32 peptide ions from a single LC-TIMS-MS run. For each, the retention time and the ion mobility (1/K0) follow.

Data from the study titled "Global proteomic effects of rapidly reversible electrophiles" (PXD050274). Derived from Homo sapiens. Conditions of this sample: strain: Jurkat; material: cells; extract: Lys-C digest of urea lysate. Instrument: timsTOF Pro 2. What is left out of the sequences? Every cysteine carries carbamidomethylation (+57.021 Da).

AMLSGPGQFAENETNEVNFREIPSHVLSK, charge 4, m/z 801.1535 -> 1/K0 1.003, RT 37.3 min
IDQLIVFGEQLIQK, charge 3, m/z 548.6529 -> 1/K0 0.838, RT 46.9 min
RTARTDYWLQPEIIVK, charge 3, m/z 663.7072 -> 1/K0 0.927, RT 33.8 min
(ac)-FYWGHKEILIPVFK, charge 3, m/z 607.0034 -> 1/K0 0.888, RT 45.4 min
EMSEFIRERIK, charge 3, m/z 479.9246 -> 1/K0 0.748, RT 27.0 min
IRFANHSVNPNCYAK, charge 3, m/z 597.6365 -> 1/K0 0.880, RT 23.1 min
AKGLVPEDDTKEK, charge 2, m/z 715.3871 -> 1/K0 0.974, RT 16.4 min
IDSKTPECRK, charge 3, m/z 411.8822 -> 1/K0 0.716, RT 11.5 min
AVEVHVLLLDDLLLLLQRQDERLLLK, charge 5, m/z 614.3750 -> 1/K0 0.889, RT 56.6 min
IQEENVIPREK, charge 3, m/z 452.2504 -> 1/K0 0.746, RT 22.0 min
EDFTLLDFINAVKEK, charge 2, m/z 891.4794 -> 1/K0 1.195, RT 49.3 min
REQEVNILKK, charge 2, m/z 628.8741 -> 1/K0 0.931, RT 18.4 min
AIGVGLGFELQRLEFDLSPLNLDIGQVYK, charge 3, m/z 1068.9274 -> 1/K0 1.167, RT 55.6 min
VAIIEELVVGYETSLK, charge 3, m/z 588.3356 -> 1/K0 0.878, RT 52.1 min
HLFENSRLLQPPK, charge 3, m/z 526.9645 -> 1/K0 0.842, RT 27.8 min
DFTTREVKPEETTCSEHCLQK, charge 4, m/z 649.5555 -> 1/K0 0.925, RT 21.5 min
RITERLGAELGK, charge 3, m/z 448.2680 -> 1/K0 0.814, RT 21.8 min
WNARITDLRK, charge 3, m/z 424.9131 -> 1/K0 0.723, RT 23.5 min
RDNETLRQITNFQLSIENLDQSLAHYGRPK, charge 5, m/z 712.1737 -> 1/K0 0.914, RT 42.9 min
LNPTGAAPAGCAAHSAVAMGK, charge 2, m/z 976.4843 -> 1/K0 1.166, RT 23.9 min
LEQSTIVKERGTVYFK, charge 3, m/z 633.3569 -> 1/K0 0.935, RT 25.8 min
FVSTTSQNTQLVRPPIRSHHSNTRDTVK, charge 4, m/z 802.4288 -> 1/K0 0.997, RT 20.1 min
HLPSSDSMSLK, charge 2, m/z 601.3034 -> 1/K0 0.932, RT 22.4 min
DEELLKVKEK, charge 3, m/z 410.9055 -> 1/K0 0.738, RT 21.1 min
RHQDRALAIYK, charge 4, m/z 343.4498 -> 1/K0 0.712, RT 17.1 min
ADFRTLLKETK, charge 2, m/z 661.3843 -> 1/K0 0.995, RT 28.8 min
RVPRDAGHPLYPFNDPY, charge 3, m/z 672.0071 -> 1/K0 0.932, RT 30.4 min
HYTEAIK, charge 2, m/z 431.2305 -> 1/K0 0.833, RT 14.8 min
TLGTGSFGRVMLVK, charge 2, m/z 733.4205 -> 1/K0 1.055, RT 32.6 min
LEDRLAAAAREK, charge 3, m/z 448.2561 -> 1/K0 0.786, RT 18.8 min
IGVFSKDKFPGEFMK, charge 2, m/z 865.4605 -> 1/K0 1.116, RT 33.5 min
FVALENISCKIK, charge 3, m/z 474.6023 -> 1/K0 0.774, RT 31.2 min